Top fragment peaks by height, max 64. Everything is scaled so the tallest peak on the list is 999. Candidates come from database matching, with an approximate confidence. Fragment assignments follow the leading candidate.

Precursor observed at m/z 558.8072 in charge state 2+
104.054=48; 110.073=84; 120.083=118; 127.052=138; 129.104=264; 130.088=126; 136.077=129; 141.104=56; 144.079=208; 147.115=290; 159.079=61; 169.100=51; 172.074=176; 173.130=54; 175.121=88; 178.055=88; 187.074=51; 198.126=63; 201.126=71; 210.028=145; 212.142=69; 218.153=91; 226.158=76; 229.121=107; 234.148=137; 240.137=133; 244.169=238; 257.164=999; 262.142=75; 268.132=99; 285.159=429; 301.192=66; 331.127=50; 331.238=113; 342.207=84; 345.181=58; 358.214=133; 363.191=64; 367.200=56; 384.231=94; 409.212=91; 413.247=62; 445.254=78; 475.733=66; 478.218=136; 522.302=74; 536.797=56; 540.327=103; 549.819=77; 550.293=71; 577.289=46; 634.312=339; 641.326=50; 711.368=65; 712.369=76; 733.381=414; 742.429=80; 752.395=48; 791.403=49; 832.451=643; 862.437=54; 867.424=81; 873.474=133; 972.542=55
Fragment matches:
- y1, 147.115
- y2, 234.148
- y3, 363.191
- y4, 478.218
- y5, 577.289
- y6, 634.312
- y7, 733.381
- y8, 832.451
- b1, 172.074
- b2, 285.159
- b3, 384.231
- y1-H2O, 129.104
- y1-NH3, 130.088
- y3-H2O, 345.181
- b2-NH3, 268.132
- b3-NH3, 367.200
- a1, 144.079
- a2, 257.164
- precursor-NH3++, 550.293
Proposed peptide: (cam)-NIVVGVDESK
Confidence: high
Mods: carbamidomethylation on the N-terminus | Mass error: +15.7 ppm | Intensity explained: 55% | Backbone bonds with an ion: 9 of 9 | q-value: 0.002

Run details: Recorded for this sample: material: bacterial cells; medium: meat simulation medium; time: exponential growth phase. Proteolysis: trypsin. The instrument in this experiment was Q Exactive HF-X; ions were fragmented by HCD.